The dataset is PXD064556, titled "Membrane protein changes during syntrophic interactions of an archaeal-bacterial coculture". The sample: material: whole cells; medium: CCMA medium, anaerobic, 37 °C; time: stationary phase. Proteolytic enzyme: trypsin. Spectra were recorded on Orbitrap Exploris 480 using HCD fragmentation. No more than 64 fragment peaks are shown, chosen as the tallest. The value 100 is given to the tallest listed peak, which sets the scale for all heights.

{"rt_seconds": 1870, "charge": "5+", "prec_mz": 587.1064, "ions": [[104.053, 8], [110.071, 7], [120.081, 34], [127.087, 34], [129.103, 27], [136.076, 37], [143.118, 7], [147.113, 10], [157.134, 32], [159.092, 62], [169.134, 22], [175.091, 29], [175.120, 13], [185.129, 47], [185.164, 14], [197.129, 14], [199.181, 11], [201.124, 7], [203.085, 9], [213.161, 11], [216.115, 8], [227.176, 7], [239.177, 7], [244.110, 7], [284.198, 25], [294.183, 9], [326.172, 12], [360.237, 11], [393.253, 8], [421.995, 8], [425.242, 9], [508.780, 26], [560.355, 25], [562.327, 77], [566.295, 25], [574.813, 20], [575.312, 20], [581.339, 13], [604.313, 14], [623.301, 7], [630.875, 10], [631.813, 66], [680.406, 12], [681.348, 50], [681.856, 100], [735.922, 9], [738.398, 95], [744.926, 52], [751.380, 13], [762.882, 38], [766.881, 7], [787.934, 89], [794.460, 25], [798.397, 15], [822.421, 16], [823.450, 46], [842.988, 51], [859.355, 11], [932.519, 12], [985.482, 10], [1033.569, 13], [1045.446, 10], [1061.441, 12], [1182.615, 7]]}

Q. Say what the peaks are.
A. 175.120 y1 +R; 360.237 y3 +GK; 560.355 y5 +SI; 932.519 y9; 1033.569 y10 +T; 581.339 y11^2+ +K; 630.875 y12^2+ +V; 680.406 y13^2+ +V; 744.926 y14^2+ +E; 794.460 y15^2+ +V; 842.988 y16^2+ +P; 562.327 y16^3+; 203.085 b2 +AM; 1061.441 b10; 508.780 y10-NH3^2+; 735.922 y14-H2O^2+; 175.091 a2; 326.172 int. PVE; 425.242 int. PVEV; 104.053 Imm-M; 110.071 Imm-H; 120.081 Imm-F; 159.092 Imm-W

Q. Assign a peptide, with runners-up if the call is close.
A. {"AMEAHFDTTGWPVEVVKTGDSISIGKR": "99%"}

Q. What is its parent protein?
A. Rubredoxin-oxygen oxidoreductase (roO, Q726B7, Nitratidesulfovibrio vulgaris), residues 109 to 135.

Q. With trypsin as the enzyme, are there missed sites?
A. 2 skipped, after K17 and K26.

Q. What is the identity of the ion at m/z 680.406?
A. The m/z 680.406 peak is y13^2+, meaning the last 13 residues (VVKTGDSISIGKR), charge 2+.